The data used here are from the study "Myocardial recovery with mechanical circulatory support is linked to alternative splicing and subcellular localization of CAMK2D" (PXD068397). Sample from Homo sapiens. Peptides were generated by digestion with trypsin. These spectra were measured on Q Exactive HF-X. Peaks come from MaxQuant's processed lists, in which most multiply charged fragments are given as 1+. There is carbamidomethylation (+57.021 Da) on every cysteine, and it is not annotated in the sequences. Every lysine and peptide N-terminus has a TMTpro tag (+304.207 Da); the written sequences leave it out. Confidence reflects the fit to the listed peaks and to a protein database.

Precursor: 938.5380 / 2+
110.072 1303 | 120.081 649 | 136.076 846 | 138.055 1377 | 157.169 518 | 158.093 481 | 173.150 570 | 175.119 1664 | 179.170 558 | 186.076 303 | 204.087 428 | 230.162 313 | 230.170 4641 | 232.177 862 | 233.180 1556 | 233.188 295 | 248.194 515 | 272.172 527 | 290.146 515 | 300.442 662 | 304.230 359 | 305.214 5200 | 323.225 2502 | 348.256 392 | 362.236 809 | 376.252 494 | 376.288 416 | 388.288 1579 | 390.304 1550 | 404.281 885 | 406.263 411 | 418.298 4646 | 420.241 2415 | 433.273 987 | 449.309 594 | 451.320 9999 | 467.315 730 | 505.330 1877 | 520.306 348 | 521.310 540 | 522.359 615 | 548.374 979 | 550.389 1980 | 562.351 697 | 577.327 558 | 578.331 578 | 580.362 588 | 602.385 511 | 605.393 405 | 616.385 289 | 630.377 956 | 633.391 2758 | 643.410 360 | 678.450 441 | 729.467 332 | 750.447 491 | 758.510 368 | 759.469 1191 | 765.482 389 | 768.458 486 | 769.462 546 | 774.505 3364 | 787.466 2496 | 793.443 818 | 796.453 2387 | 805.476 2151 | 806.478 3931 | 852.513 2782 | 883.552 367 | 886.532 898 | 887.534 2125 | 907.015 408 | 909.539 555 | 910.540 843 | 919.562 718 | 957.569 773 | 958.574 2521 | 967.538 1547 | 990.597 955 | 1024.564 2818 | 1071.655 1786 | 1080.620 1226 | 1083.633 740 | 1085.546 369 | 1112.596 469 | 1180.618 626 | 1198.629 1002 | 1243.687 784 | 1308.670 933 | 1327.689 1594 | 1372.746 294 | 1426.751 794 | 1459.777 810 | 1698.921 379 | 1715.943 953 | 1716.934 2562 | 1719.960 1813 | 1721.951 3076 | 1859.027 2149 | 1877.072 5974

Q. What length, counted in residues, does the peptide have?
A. It contains 11 residues.

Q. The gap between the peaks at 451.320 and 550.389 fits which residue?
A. For a gap of 99.069, the match is valine (V), with residue mass 99.068.

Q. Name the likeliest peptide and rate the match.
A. LSQYLDSSQVK
Reliability: 99%
Next best: n/a

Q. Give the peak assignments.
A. y(1) = 451.320; y(2) = 550.389; y(3) = 678.450; y(4) = 765.482; y(5) = 852.513; y(6) = 967.538; y(7) = 1080.620; y(8) = 1243.687; b(1) = 418.298; b(2) = 505.330; b(3) = 633.391; b(4) = 796.453; b(5) = 909.539; b(6) = 1024.564; b(8) = 1198.629; b(8)-H2O = 1180.618; b(9)-H2O = 1308.670; a(1) = 390.304; a(3) = 605.393; a(4) = 768.458; imm(Y) = 136.076; cleaved tag = 305.214

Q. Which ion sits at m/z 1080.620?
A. That peak, m/z 1080.620, is y(7): the last 7 residues (LDSSQVK), charge 1+.

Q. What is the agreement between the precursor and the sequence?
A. Theoretical m/z 938.5372; mass error +0.8 ppm.

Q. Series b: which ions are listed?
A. b1, b2, b3, b4, b5, b6 and b8.